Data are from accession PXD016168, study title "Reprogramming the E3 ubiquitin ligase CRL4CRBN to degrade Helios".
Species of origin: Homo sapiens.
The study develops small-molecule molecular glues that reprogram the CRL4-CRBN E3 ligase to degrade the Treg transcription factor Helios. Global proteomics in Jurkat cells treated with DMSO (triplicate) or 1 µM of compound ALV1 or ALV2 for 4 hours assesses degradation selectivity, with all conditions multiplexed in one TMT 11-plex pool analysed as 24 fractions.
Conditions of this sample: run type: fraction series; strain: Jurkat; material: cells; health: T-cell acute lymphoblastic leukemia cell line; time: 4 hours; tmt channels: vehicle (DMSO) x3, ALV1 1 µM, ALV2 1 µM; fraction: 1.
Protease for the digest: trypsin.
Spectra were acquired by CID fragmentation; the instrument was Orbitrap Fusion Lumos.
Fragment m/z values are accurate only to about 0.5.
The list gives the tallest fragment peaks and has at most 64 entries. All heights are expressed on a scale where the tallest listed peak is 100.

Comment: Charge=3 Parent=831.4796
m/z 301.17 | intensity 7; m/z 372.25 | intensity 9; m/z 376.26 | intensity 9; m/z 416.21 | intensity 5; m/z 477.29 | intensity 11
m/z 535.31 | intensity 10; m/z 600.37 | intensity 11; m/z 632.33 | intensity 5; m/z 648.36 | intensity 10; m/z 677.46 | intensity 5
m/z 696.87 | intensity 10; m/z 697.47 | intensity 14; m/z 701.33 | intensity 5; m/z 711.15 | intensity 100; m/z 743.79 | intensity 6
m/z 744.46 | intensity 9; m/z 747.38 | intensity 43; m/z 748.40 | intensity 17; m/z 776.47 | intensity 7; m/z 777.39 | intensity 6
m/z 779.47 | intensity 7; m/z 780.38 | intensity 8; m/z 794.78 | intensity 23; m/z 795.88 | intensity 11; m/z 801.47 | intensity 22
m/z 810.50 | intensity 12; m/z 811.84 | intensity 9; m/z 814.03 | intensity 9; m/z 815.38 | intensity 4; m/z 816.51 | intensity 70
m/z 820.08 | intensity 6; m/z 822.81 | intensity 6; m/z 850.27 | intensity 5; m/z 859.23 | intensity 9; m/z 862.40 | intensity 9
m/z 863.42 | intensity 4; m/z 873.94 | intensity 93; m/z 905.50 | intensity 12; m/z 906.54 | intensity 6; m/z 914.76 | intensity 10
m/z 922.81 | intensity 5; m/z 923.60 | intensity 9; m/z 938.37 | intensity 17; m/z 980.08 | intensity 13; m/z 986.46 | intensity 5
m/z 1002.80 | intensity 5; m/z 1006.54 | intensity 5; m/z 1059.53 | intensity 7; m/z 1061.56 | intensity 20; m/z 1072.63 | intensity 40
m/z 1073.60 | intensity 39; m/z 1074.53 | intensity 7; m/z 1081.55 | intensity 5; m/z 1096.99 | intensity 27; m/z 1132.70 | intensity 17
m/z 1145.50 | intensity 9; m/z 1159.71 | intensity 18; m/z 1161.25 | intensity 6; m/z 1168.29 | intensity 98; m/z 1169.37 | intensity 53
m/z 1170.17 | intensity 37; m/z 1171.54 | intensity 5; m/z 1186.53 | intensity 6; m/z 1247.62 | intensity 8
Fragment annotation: [(711.15, "b(9)^2"), (873.94, "b(12)^2"), (747.38, "y(4)"), (1072.63, "y(7)"), (1096.99, "y(15)^2"), (794.78, "y(10)^2"), (1061.56, "y(14)^2"), (748.40, "y(4) 13C"), (938.37, "b(13)^2"), (905.50, "b(6)"), (600.37, "y(3)-H2O"), (535.31, "b(3)"), (648.36, "b(4)"), (862.40, "y(5)"), (376.26, "y(1)"), (859.23, "y(11)^2"), (372.25, "b(2)"), (776.47, "b(5)"), (301.17, "b(1)"), (906.54, "b(6) 13C"), (1002.80, "b(14)^2"), (1006.54, "b(7)"), (863.42, "y(5) 13C")]
Peptide call: (+229.16)-AAYLQETGK(+229.16)PLDET(+27.99)LK(+229.16) (90%)
Theoretical neutral mass: 2491.4142 Da
Source protein: Annexin A1 (ANXA1, P04083)
Precursor neutral mass: 2491.417 Da
Stretches of unproven order: G8-K9, P10-L11